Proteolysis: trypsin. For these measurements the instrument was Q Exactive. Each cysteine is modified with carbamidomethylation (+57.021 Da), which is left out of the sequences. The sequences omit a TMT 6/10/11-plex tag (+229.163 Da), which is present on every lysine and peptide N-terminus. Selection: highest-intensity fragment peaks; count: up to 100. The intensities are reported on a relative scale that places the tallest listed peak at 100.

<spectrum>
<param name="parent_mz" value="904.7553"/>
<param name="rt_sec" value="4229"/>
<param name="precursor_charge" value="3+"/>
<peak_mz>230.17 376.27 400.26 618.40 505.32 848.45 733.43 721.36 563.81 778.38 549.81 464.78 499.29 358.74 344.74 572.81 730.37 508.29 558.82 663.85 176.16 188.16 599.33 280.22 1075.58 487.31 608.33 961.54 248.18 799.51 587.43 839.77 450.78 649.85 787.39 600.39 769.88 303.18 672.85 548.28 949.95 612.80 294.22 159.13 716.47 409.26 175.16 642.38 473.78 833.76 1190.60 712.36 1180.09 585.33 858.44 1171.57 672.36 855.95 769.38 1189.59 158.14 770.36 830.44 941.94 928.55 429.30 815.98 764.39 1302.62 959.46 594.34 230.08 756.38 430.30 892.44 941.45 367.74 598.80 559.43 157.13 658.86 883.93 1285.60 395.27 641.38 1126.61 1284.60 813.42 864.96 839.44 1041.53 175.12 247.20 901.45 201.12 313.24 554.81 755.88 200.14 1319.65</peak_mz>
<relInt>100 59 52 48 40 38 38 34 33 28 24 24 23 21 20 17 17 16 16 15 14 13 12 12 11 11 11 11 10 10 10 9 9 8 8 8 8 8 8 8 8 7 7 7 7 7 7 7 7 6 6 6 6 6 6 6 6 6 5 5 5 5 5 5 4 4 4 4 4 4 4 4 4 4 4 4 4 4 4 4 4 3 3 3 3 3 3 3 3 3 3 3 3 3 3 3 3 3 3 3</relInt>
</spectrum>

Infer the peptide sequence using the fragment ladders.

Given a precursor m/z of 904.7553 and a charge of 3+, the neutral mass equals 2711.244 Da.

From the C-terminus, the y series, with water plus one proton (19.018) as its origin:
y1 376.27: +357.25 = K(+229.16)
y2 505.32: +129.05 = E
y3 618.40: +113.08 = L/I
y4 733.43: +115.03 = D
y5 848.45: +115.02 = D
y6 961.54: +113.09 = L/I
y7 1075.58: +114.04 = N
y8 1190.60: +115.02 = D
y9 1319.65: +129.05 = E
Gap between the last y ion and the whole peptide (MH+): 1392.60 = a stretch that the mass alone does not identify

b series read N-terminus first; origin at a proton (1.007):
b1 587.43: +586.42 = K(+229.16) with the terminal +229.16
b2 716.47: +129.04 = E

From b 716.47, y 1319.65 and the neutral mass: 677.14 = a stretch that the mass alone does not identify

Together the steps give KE(677.14 Da)EDNLDDLEK, with each open stretch written as its mass. L is written for L/I.

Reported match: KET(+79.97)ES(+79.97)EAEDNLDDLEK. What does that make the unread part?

677.14: T(+79.97)ES(+79.97)EA, 677.135 by calculation
Its calculated mass is 2711.244 Da, and the precursor gives 2711.244.

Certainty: 0.99
Peak identities: 230.17 [tag ion], 294.22 [b1 2+], 358.74 [b2 2+], 376.27 [y1], 400.26 [b3-H3PO4 2+], 464.78 [b4-H3PO4 2+], 487.31 [y2-H2O], 505.32 [y2], 548.28 [b5-H3PO4 2+], 559.43 [a1], 587.43 [b1], 600.39 [y3-H2O], 612.80 [b6-H3PO4 2+], 618.40 [y3], 716.47 [b2], 733.43 [y4], 799.51 [b3-H3PO4], 830.44 [y5-H2O], 848.45 [y5], 928.55 [b4-H3PO4], 961.54 [y6], 1075.58 [y7], 1190.60 [y8], 1302.62 [y9-NH3], 1319.65 [y9]